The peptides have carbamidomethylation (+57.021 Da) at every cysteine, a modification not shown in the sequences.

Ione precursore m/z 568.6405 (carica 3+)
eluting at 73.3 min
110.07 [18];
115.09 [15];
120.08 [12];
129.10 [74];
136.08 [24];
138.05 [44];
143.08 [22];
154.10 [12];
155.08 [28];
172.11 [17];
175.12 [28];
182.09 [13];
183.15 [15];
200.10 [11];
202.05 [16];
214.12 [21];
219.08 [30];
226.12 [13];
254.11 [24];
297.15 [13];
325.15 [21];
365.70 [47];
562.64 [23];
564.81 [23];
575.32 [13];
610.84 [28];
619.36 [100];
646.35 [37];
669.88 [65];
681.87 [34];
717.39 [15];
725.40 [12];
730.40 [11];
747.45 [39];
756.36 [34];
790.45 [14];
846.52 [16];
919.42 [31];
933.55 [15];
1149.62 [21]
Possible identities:
#1 QAAAAAAS(+27.99)TSVKPIFSR: 55%
#2 QAAAAAAST(+27.99)SVKPIFSR: 30%
The fragments leave the site open.
Observed mass: 1702.900 Da
Marked peaks under the best match: 175.12 (y1 +R), 619.36 (y5), 747.45 (y6 +K), 846.52 (y7 +V), 933.55 (y8 +S), 1149.62 (y10 +S(+27.99)T), 575.32 (y10++), 610.84 (y11++ +A), 646.35 (y12++ +A), 681.87 (y13++ +A), 717.39 (y14++ +A), 200.10 (b2 +QA), 182.09 (b2-H2O), 254.11 (b3-NH3), 325.15 (b4-NH3), 172.11 (a2), 562.64 (precursor-H2O+++), 115.09 (internal-AA-CO), 143.08 (internal-AA), 214.12 (internal-AAA), 120.08 (immonium F)

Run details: organism=Mus musculus. Sample conditions: genotype: wild type; material: heart; extract: integral membrane fraction (carbonate-extracted); time: adult. Digestion enzyme: trypsin.